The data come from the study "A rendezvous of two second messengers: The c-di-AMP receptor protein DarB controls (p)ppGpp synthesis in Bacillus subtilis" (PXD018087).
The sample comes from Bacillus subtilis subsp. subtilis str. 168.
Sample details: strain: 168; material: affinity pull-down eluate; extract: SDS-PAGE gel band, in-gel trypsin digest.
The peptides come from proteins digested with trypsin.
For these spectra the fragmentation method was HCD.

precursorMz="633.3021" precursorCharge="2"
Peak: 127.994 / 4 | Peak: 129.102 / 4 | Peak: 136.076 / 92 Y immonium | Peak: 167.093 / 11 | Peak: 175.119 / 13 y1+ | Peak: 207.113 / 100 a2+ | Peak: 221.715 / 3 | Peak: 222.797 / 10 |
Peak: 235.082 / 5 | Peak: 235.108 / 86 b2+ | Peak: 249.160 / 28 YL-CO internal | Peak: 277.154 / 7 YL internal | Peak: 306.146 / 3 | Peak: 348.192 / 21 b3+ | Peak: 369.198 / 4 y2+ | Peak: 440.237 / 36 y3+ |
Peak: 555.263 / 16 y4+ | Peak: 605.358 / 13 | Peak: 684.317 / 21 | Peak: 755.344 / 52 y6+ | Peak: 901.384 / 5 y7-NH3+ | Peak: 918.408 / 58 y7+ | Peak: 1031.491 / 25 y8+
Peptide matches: {"AYLYAEDAH[+57.0215]R": "90%"}
Modified residues: carbamidomethylation on H9 | Calculated mass: 1264.5837 Da | Explained intensity: 88% | Bond coverage: 7 of 9 | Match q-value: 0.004 | Source protein: GTP pyrophosphokinase (relA, O54408) | Location: 31-40